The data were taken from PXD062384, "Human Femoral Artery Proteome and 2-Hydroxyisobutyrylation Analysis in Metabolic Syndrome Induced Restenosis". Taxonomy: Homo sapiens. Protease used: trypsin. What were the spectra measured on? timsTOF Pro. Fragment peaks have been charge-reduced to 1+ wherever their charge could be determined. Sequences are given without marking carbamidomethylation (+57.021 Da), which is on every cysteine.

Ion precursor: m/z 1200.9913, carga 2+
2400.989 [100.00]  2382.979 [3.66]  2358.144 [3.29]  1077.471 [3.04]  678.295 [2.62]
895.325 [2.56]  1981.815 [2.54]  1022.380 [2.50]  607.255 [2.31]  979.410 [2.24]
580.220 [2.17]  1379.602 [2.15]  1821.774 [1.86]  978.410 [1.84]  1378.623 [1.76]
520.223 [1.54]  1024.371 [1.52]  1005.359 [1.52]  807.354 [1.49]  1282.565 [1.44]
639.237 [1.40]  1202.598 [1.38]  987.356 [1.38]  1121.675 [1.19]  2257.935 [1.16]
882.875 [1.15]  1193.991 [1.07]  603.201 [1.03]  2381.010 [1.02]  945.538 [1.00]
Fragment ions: 520.22 is y4+, 607.26 is y5+ +S, 678.30 is y6+ +A, 807.35 is y7+ +Q[+0.9840], 1282.57 is y12+, 1379.60 is y13+ +P, 882.88 is y16++ +PCQ, 1821.77 is y17+ +G, 1981.82 is y18+ +C, 580.22 is b5+, 1022.38 is b9+, 1005.36 is b9-NH3+, 2400.99 is p+
Sequence: GSFQCGPCQPGFVGDQ[+0.9840]ASGCQR (unlikely, 20%) / GSFQCGPCQ[+0.9840]PGFVGDQASGCQR (unlikely, 10%)